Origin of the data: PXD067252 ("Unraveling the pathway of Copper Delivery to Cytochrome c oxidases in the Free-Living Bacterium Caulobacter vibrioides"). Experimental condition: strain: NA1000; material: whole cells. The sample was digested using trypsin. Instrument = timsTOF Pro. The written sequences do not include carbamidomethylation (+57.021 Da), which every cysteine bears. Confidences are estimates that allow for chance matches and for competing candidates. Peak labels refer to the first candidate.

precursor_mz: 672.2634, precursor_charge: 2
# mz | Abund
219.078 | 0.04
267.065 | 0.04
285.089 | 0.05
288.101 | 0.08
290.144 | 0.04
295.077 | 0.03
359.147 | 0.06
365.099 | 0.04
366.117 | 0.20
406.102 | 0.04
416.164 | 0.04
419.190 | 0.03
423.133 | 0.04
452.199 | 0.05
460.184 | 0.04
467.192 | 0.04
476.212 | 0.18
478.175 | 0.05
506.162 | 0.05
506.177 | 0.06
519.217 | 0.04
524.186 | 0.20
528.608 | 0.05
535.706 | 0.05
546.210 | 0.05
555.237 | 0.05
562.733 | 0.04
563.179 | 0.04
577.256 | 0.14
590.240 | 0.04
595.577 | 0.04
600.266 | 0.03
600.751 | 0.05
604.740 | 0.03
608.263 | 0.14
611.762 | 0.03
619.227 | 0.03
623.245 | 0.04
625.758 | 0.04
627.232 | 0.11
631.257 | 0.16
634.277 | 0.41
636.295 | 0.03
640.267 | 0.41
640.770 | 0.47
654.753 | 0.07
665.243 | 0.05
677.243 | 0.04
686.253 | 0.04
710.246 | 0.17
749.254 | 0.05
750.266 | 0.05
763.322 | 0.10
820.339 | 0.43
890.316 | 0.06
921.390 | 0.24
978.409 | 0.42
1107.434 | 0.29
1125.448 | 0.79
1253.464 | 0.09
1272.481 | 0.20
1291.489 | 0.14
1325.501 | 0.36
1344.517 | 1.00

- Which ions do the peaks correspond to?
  {"290.14": "y2", "419.19": "y3", "476.21": "y4", "577.26": "y5", "634.28": "y6", "763.32": "y7", "820.34": "y8", "921.39": "y9", "978.41": "y10", "1125.45": "y11", "1272.48": "y12", "219.08": "b2", "366.12": "b3", "423.13": "b4", "524.19": "b5", "710.25": "b7", "452.20": "y9-H2O 2+", "1107.43": "y11-H2O", "460.18": "b5-CH4SO", "506.18": "b5-H2O", "749.25": "b8-H2O", "640.27": "prec-CH4SO 2+", "295.08": "int. M(ox)M(ox)", "640.77": "prec-CH4SO 2+ M+1"}

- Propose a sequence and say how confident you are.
  AM(ox)M(ox)GTGEGTGEDR, probability 99%

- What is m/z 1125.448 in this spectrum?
  m/z 1125.448: y11, the last 11 residues (MGTGEGTGEDR), charge 1+.

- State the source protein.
  Cell division protein FtsZ (ftsZ, B8H080), residues 227 to 239.

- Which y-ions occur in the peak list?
  y2, y3, y4, y5, y6, y7, y8, y9, y10, y11 and y12.